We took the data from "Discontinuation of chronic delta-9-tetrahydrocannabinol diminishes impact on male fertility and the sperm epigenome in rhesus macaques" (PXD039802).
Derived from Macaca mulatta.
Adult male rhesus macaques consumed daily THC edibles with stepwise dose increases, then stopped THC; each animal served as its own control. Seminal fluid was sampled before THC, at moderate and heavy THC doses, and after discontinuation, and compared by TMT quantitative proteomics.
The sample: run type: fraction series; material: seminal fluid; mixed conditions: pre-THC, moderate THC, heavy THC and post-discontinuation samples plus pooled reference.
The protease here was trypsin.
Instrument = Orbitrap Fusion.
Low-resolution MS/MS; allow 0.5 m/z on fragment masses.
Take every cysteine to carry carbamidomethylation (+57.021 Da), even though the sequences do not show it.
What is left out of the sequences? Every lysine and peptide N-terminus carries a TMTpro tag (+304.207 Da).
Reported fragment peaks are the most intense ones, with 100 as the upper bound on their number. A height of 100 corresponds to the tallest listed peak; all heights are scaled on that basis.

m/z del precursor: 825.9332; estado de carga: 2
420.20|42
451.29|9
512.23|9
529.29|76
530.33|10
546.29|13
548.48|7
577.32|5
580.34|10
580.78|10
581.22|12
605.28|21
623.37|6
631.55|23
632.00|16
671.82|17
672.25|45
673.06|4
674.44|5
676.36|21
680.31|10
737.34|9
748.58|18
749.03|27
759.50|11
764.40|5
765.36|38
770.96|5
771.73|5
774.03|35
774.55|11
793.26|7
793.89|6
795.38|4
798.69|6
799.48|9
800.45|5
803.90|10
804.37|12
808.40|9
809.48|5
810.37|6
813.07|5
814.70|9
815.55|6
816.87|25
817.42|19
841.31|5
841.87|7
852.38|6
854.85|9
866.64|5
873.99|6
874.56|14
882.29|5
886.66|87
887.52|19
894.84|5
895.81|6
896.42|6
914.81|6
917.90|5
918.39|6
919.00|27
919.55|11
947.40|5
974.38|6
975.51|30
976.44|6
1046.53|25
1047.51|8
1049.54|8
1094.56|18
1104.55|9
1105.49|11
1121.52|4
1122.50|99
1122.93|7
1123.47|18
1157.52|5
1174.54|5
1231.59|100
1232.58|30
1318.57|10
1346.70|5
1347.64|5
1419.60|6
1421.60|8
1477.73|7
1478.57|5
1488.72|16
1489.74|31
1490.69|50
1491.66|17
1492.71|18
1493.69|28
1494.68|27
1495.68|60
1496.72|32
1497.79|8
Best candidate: DGQCPLFPVTGR, probability 99%
Modifications: only the fixed ones | Elemental formula: C66[13C]7H116N18[15N]2O21S | Monoisotopic mass: 1649.8520 Da | Mass error: -0.1 ppm | Backbone bonds with an ion: 8 of 11 | Order not fixed by the main ion series: P5-L6, P8-V9, G11-R12
Ions assigned:
ion	m/z
y11	1231.59
b7	1122.50
y8	886.66
y5	529.29
b1	420.20
b4	765.36
y11 M+1	1232.58
b6	975.51
p-18^2	816.87
y9	1046.53
y6	676.36
b3	605.28
y8 M+1	887.52
a7	1094.56
b7-17	1105.49
b9	1318.57
y5 M+1	530.33
b7-18	1104.55
y5-17	512.23
a4	737.34
y9 M+1	1047.51
b10	1419.60
b6 M+1	976.44
y10-17	1157.52
a3	577.32
y10	1174.54